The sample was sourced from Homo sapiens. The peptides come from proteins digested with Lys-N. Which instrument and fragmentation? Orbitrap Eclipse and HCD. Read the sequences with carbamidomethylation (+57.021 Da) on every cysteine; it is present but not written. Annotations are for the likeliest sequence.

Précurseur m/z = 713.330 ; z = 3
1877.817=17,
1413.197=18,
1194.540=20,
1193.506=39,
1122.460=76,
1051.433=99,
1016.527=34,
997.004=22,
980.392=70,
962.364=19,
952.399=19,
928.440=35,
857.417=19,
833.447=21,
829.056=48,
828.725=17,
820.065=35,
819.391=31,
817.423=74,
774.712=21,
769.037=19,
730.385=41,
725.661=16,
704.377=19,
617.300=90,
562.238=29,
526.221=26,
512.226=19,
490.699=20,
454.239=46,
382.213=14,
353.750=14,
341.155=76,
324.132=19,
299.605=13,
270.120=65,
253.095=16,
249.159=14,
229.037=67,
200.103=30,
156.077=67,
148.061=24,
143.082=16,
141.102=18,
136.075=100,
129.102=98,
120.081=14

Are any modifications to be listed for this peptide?
Negative.

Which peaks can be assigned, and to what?
156.077 (y1), 270.120 (y2), 341.155 (y3), 454.239 (y4), 617.300 (y5), 730.385 (y6), 817.423 (y7), 1016.527 (y9), 980.392 (b10), 490.699 (b10^2), 1051.433 (b11), 526.221 (b11^2), 1122.460 (b12), 1193.506 (b13), 253.095 (y2-17), 324.132 (y3-17), 928.440 (y8-17), 952.399 (a10), 143.082 (internal-AA), 200.103 (internal-AQ), 136.075 (Y immonium)

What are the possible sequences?
KYEGSGEDGGAAAQSLYIANH
Conf.: near certain

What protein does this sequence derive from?
Fructose-bisphosphate aldolase C (ALDOC, P09972), residues 342 to 362.

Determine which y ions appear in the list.
y1, y2, y3, y4, y5, y6, y7 and y9.

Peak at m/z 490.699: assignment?
At m/z 490.699: b10^2, corresponding to the first 10 residues (KYEGSGEDGG), charge 2+.